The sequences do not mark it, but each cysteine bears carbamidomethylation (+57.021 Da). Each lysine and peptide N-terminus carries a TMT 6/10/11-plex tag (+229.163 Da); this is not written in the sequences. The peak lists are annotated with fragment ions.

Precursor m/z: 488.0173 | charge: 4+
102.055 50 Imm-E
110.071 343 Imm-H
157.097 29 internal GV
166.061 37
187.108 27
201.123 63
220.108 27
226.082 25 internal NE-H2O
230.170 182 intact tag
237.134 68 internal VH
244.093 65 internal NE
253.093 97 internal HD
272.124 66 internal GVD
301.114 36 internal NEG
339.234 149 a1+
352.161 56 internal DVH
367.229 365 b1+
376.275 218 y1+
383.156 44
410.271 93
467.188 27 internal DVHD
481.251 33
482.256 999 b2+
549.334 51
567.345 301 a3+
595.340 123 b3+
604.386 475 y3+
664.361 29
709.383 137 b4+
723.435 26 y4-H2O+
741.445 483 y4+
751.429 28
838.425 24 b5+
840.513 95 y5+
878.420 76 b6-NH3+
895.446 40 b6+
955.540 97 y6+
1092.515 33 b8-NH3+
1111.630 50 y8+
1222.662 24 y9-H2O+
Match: HDINEGVDVHDLK
Probability correct: 0.99
Other contenders: n/a
Modified residues: only the fixed ones; Elemental formula: C79[13C]8H139N21[15N]2O27; Share of listed intensity explained: 92%; Neutral mass: 1948.040 Da

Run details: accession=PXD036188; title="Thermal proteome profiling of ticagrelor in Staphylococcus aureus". Source species: Staphylococcus aureus. The sample: tmt mix: ticagrelor doses and temperatures (2D thermal proteome profiling). The proteins underwent trypsin digestion. The measurements were made on Q Exactive.